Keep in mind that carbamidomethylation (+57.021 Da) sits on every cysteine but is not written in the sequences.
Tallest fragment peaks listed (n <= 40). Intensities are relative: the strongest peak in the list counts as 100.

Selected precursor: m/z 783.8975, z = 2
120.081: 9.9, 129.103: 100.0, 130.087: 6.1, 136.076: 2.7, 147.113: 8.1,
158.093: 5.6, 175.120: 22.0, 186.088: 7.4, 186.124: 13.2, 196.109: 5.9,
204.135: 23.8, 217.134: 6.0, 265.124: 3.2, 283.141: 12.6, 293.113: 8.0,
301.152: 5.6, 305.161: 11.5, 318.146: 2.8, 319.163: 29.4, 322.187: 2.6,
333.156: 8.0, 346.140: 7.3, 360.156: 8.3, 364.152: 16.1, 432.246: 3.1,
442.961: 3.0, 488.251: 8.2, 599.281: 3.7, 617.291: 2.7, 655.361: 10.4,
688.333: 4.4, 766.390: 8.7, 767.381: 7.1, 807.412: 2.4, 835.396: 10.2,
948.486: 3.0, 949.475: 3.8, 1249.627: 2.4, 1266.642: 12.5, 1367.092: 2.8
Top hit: DGKPFDKEAFIN[+0.9840]GK (90%)
PTMs: deamidation on N12; Calculated mass: 1565.7726 Da; Precursor error: +5.0 ppm; Backbone bonds with an ion: 5 of 13; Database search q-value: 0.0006; Source protein: Phosphoglycerate kinase (pgk, A0A0B7GTT2); Location: 77-90; Precursor neutral mass: 1565.780 Da
Peak annotations: 147.113: y1 | 204.135: y2 | 319.163: y3 | 432.246: y4 | 1266.642: y11 | 301.152: b3 | 129.103: y1-H2O | 130.087: y1-NH3 | 186.124: y2-H2O | 283.141: b3-H2O | 360.156: int(PFD) | 488.251: int(KPFD) | 617.291: int(PFDKE) | 688.333: int(PFDKEA) | 120.081: imm. F

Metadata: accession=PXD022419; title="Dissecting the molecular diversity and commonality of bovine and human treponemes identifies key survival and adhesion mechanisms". Conditions of this sample: material: cell pellet. Proteins were digested with trypsin. The instrument was Q Exactive.